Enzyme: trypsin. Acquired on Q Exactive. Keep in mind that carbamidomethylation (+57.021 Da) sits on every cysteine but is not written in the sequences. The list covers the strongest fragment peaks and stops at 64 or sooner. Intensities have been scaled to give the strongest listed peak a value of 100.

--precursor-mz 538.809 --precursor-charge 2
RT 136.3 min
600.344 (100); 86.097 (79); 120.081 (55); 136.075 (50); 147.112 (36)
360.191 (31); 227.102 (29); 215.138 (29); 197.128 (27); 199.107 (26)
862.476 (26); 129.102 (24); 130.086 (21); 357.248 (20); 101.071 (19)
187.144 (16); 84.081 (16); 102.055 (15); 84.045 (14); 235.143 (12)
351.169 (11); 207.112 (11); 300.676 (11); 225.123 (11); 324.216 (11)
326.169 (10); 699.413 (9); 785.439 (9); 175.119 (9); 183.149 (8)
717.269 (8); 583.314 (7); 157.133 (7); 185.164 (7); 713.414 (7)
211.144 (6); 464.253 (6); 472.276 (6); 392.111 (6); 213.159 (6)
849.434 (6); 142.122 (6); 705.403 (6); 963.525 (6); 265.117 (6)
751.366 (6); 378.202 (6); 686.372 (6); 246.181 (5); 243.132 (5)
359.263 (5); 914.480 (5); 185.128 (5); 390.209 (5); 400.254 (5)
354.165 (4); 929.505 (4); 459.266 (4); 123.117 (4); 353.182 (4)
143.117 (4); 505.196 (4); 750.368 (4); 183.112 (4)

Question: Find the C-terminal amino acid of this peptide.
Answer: It is arginine (R).

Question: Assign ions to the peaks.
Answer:
175.12  y1
390.21  y4
600.34  y6
300.68  y6^2+
699.41  y7
862.48  y8
963.53  y9
215.14  b2
378.20  b3
583.31  y6-NH3
197.13  b2-H2O
360.19  b3-H2O
187.14  a2
183.15  int PL-CO
211.14  int PL
265.12  int TY
86.10  imm(L/I)
136.08  imm(Y)

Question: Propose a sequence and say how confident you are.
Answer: ITYVPLTGGR 99%

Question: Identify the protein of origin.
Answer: Collagen alpha-1(XII) chain (col12a1a, A0AB32TBL0), residues 1785 to 1794.

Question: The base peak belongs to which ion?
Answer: Ion: y6. m/z: 600.344. Corresponds to the last 6 residues (PLTGGR), charge 1+.

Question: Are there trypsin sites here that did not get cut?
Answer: There are none.